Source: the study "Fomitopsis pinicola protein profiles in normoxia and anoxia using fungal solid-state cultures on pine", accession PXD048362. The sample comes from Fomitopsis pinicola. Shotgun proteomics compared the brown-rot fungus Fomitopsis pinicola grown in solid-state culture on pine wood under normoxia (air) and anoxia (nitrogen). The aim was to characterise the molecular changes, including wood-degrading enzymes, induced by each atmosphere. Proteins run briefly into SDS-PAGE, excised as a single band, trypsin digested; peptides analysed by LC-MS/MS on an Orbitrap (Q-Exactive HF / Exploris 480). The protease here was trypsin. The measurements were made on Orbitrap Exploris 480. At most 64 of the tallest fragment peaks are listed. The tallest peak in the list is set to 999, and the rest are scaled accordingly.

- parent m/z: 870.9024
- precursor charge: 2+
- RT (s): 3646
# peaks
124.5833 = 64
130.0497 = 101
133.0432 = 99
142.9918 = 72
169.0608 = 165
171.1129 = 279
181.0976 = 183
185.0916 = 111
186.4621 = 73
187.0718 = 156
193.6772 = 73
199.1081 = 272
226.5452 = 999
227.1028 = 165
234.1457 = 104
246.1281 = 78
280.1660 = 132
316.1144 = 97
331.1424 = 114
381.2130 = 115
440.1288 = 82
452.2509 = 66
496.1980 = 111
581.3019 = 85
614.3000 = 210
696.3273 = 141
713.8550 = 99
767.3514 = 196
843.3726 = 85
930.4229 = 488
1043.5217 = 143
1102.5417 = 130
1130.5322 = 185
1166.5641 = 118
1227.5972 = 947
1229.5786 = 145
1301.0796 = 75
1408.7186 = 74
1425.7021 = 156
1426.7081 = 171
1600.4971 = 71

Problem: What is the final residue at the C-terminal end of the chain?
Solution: Lysine, symbol K.

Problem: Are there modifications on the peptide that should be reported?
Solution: No, none to report.

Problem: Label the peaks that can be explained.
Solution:
234.1457	y2 +SK
381.2130	y3 +F
452.2509	y4 +A
581.3019	y5 +E
696.3273	y6 +D
767.3514	y7 +A
930.4229	y8 +Y
1043.5217	y9 +I
1130.5322	y10 +S
1227.5972	y11 +P
614.3000	y11^2
1425.7021	y13 +PT
187.0718	b2 +EG
316.1144	b3 +E
169.0608	b2-H2O
496.1980	b5-H2O
171.1129	int PT-CO
181.0976	int PT-H2O
185.0916	int PS
199.1081	int PT
227.1028	int EP
1426.7081	y13 iso1

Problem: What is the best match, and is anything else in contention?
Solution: EGEPTPSIYADEAFSK - 99%